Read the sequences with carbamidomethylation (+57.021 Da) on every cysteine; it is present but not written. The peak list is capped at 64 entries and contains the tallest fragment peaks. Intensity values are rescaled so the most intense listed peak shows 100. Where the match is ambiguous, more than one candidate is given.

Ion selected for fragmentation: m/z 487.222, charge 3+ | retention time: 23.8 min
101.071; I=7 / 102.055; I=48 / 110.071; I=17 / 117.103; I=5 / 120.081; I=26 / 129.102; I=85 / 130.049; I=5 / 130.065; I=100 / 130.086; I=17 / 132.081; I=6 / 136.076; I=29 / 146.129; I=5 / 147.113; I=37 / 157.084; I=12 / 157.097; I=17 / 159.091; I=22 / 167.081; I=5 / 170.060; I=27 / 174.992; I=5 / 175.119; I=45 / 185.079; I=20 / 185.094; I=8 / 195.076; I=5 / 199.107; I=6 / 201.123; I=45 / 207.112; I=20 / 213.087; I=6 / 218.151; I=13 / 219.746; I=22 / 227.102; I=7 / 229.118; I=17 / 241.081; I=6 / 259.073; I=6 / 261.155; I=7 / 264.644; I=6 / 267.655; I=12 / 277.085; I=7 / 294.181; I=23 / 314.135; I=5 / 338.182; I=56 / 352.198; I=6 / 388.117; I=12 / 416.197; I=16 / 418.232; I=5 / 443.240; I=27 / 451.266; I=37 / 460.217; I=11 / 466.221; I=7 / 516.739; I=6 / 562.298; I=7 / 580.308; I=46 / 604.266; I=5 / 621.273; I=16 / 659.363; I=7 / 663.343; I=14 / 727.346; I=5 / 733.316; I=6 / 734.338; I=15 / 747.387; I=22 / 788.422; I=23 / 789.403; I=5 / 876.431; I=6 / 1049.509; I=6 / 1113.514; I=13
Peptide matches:
- KW(+31.99)QEEM(+15.99)ELYR (confidence 0.60)
Neutral mass: 1458.644 Da
What each peak is: {"y1": 175.12, "y2": 338.18, "y3": 451.27, "y4": 580.31, "y5": 727.35, "b4": 604.27, "b5": 733.32, "y4-H2O": 562.30, "y5-CH4SO": 663.34, "immonium Q": 101.07, "immonium E": 102.06, "immonium Y": 136.08, "immonium W": 159.09}

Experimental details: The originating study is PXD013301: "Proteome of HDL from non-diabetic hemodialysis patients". The sample originates from Homo sapiens. Conditions of this sample: material: HDL from plasma; clinical group: hemodialysis, non-diabetic. Protein digestion was performed with trypsin. Data acquired on Q Exactive.